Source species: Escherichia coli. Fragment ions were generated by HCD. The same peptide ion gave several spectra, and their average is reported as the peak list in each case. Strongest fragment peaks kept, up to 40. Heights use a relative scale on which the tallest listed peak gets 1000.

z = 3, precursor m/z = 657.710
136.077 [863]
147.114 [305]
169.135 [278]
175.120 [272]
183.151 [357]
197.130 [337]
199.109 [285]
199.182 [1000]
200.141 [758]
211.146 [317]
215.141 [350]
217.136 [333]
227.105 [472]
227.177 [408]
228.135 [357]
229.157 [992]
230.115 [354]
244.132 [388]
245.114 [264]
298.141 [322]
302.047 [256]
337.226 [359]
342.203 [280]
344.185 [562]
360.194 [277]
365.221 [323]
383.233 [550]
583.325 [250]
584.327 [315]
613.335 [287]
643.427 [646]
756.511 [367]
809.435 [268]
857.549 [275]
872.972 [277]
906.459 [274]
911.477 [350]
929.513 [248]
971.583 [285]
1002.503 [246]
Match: LLDFTPAELNS[+14.0157]LLQLAAK
Assignment confidence: 90%
Monoisotopic mass: 1970.1088 Da; Bond coverage: 8 of 17; From protein: Ornithine carbamoyltransferase subunit I (argI, P04391); Species: Escherichia coli; Stretches of unproven order: F4-L9, L13-A17
Fragment matches: 199.182 a2, 200.141 y2-H2O, 643.427 y6, 227.177 b2, 756.511 y7, 298.141 internal-PAE, 147.114 y1, 971.583 y9, 342.203 b3, 872.972 y16^2, 857.549 y8, 929.513 y17^2